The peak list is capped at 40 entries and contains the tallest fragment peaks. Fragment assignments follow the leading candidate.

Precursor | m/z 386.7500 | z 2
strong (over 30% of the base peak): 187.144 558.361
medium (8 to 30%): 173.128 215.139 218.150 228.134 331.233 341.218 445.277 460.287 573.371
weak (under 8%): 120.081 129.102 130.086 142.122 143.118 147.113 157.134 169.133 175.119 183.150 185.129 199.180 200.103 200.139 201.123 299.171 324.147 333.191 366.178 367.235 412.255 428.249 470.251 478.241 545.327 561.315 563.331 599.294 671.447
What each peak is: y1 +K (147.113); y2 +A (218.150); y3 +L (331.233); y4 +N (445.277); y5 +L (558.361); y6 +L (671.447); b2 +TL (215.139); y1-H2O (129.102); y1-NH3 (130.086); y2-H2O (200.139); y2-NH3 (201.123); y4-NH3 (428.249); a2 (187.144); internal-LA-CO (157.134); internal-LA (185.129); internal-LN (228.134); internal-NLA (299.171); internal-LLN (341.218); internal-LNLA (412.255)
Top candidate: TLLNLAK
Confidence: 0.99
Modified residues: none
Elemental formula: C35H65N9O10
Calculated monoisotopic mass: 771.4854 Da
Bond coverage: 6 of 6
Measured neutral mass: 771.485 Da
Specificity: one end was not made by the enzyme
Order not fixed by the main ion series: none

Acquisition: Protease used: trypsin. Fragmentation by HCD; spectra measured on Q Exactive.